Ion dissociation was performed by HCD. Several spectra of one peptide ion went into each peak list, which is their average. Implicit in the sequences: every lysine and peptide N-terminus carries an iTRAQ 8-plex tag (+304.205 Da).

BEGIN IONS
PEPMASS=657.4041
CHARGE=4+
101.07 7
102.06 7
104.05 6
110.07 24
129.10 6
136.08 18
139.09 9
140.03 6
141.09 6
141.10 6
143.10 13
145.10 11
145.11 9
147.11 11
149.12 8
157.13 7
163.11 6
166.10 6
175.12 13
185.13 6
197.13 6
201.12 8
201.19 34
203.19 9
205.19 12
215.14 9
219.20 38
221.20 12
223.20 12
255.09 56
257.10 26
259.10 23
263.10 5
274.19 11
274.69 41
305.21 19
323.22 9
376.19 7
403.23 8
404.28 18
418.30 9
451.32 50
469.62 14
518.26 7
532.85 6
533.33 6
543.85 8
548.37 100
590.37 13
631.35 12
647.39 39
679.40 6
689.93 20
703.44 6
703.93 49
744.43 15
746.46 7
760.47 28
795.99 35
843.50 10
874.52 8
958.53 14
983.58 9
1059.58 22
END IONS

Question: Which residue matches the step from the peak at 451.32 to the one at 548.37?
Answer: The spacing of 97.05 matches proline (P), whose residue mass is 97.05.

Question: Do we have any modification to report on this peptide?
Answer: No, none to report.

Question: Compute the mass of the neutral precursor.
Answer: 2625.587 Da, where the mass equals 4 times (m/z − 1.00728).

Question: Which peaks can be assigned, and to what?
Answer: 548.37 [y(2)] | 451.32 [y(1)] | 703.93 [b(7)++] | 274.69 [y(2)++] | 647.39 [b(6)++] | 795.99 [b(9)++] | 760.47 [b(8)++] | 305.21 [tag ion] | 404.28 [b(1)] | 590.37 [b(5)++] | 983.58 [b(12)++] | 376.19 [internal LFD] | 532.85 [b(4)++]

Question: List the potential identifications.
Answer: {"VLKDDNLLALFDIPK": 0.99}